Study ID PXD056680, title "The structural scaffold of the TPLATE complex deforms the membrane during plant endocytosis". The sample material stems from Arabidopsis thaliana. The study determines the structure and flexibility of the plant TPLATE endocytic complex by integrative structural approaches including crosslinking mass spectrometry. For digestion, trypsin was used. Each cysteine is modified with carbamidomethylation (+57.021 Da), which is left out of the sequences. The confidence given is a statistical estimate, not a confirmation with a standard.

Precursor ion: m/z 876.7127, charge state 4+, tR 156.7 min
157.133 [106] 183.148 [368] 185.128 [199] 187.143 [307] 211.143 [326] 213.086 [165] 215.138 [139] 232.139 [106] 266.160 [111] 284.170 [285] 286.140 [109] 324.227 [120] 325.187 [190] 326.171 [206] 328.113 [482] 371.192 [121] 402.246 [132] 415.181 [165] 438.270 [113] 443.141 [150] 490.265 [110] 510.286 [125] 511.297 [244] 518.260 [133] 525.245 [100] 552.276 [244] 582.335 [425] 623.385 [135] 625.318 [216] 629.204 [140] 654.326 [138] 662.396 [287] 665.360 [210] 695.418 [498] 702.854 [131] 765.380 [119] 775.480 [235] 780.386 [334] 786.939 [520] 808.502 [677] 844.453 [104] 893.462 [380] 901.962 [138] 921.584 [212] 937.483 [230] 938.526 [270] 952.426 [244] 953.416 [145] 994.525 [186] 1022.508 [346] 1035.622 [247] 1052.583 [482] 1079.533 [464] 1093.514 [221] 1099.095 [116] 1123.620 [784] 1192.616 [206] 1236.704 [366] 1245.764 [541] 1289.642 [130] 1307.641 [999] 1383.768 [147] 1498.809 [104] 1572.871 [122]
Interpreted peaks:
157.133 → internal IA-CO
183.148 → internal PL-CO
185.128 → internal IA
187.143 → a(2)
211.143 → internal PL
213.086 → internal DP
215.138 → b(2)
266.160 → y(2)-H2O
284.170 → y(2)
286.140 → internal GLD
324.227 → internal PLL
325.187 → internal PLN
326.171 → internal LDP
328.113 → internal DDP
415.181 → internal DLEG
438.270 → internal PLNI
443.141 → internal DDPD
511.297 → y(4)
552.276 → b(5)
582.335 → y(5)
623.385 → y(11)(2+)
625.318 → internal PLLADD
654.326 → b(12)(2+)
665.360 → b(6)
695.418 → y(6)
702.854 → b(13)(2+)
780.386 → b(7)
786.939 → y(14)(2+)
808.502 → y(7)
844.453 → y(15)(2+)
893.462 → b(8)
901.962 → y(16)(2+)
921.584 → y(8)
937.483 → y(17)(2+)
1022.508 → b(9)
1035.622 → y(9)
1079.533 → b(10)
1099.095 → y(20)(2+)
1192.616 → b(11)
1245.764 → y(11)
1289.642 → b(12)-H2O
1307.641 → b(12)
1572.871 → y(14)
Ranking: {"TIAEHIDLEGLDPLLADDPDDPLNIIIANIHK": "confident"}
Formula: C156H251N39O52
Theoretical neutral mass: 3502.8195 Da
Intensity explained: 72%
Bonds covered: 22 of 31
Measured neutral mass: 3502.822 Da